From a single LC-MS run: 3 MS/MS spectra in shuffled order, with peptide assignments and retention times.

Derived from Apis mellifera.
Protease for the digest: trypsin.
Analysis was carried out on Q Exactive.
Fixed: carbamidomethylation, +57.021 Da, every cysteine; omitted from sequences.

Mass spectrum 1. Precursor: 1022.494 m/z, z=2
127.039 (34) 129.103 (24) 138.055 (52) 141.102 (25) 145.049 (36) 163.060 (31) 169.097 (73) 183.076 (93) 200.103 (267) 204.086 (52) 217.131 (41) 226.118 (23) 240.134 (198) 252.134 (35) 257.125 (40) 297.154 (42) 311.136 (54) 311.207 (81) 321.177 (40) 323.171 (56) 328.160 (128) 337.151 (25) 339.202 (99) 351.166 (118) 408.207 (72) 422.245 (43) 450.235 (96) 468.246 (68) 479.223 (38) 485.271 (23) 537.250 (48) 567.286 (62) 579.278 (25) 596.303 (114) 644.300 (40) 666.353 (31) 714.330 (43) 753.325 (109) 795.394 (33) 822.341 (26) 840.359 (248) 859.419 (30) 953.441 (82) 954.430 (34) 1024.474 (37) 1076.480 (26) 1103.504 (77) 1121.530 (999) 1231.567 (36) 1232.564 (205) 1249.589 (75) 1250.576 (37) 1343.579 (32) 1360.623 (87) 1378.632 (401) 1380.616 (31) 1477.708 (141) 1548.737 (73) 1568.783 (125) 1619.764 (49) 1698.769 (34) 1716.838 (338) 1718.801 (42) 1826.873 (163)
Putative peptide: AQQPAAVEQPALSSEESSSK
Probability correct: 0.99
Other possibilities: none found
Fragment matches: y1-H2O at 129.103 | internal-PA-CO at 141.102 | internal-PA at 169.097 | b2-NH3 at 183.076 | b2 at 200.103 | internal-QP at 226.118 | internal-PAA at 240.134 | internal-QQ at 257.125 | internal-QPA at 297.154 | b3-NH3 at 311.136 | y3 at 321.177 | b3 at 328.160 | internal-PAAV at 339.202 | y4 at 408.207 | internal-PAAVE at 468.246 | b5-NH3 at 479.223 | y5 at 537.250 | b6 at 567.286 | internal-PAAVEQ at 596.303 | b7 at 666.353 | y7 at 753.325 | b8 at 795.394 | y8-H2O at 822.341 | y8 at 840.359 | y9 at 953.441 | y10 at 1024.474 | y11-H2O at 1103.504 | y11 at 1121.530 | y12-H2O at 1231.567 | y12-NH3 at 1232.564 | y12 at 1249.589 | y13-H2O at 1360.623 | y13 at 1378.632 | y14 at 1477.708 | y15 at 1548.737 | y16 at 1619.764 | y17 at 1716.838 | y18-H2O at 1826.873
Recorded at 19.8 min

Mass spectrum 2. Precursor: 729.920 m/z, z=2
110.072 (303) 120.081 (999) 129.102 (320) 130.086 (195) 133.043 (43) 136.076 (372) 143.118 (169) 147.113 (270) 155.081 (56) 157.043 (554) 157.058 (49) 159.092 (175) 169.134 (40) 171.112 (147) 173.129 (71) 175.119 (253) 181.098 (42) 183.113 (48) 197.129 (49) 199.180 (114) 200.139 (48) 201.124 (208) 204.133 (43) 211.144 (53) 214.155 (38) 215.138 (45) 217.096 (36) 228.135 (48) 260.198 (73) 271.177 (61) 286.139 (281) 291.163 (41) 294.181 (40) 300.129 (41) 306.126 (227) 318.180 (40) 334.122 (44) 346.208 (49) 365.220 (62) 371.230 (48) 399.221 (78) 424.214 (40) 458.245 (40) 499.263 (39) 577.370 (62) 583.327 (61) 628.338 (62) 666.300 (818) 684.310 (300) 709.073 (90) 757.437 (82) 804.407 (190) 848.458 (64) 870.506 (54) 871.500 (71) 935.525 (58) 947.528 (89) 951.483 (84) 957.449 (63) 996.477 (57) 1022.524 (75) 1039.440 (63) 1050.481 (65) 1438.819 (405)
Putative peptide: GLDILVNNAAIAFK
Probability correct: 0.99
Other possibilities: none found
Fragment matches: Imm-F at 120.081 | y1-H2O at 129.102 | y1-NH3 at 130.086 | a2 at 143.118 | y1 at 147.113 | b2 at 171.112 | b3 at 286.139 | y2 at 294.181 | internal-NNA at 300.129 | y3 at 365.220 | a4 at 371.230 | b4 at 399.221 | y8 at 848.458 | y9 at 947.528
Recorded at 96.1 min

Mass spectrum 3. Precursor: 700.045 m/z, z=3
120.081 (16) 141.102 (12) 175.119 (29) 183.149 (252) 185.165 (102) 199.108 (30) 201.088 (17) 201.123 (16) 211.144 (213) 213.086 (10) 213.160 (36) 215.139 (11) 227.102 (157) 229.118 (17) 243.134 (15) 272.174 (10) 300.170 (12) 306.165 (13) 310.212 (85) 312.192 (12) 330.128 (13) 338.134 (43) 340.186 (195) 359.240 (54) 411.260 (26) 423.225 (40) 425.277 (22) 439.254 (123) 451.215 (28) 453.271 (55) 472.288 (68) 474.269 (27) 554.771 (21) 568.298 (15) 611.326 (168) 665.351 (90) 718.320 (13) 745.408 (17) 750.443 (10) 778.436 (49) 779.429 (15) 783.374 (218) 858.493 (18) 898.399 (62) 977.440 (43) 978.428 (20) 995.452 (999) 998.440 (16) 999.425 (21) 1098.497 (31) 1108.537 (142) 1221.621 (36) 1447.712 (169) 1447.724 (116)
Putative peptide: IVPIVEPEILPDGDHDLAR
Probability correct: 0.99
Other possibilities: none found
Fragment matches: y1 at 175.119 | internal-PI-CO at 183.149 | a2 at 185.165 | internal-EP-CO at 199.108 | internal-VE-CO at 201.123 | internal-PI at 211.144 | internal-PD at 213.086 | b2 at 213.160 | internal-EI-CO at 215.139 | internal-EP at 227.102 | internal-VE at 229.118 | internal-EI at 243.134 | y5++ at 306.165 | b3 at 310.212 | internal-PEI at 340.186 | y3 at 359.240 | internal-PIVE at 439.254 | internal-PEIL at 453.271 | y4 at 474.269 | y10++ at 554.771 | y5 at 611.326 | internal-PIVEPE at 665.351 | y7 at 783.374 | y8 at 898.399 | y9-H2O at 977.440 | y9-NH3 at 978.428 | y9 at 995.452 | y10 at 1108.537 | y11 at 1221.621 | y13 at 1447.712
Recorded at 63.2 min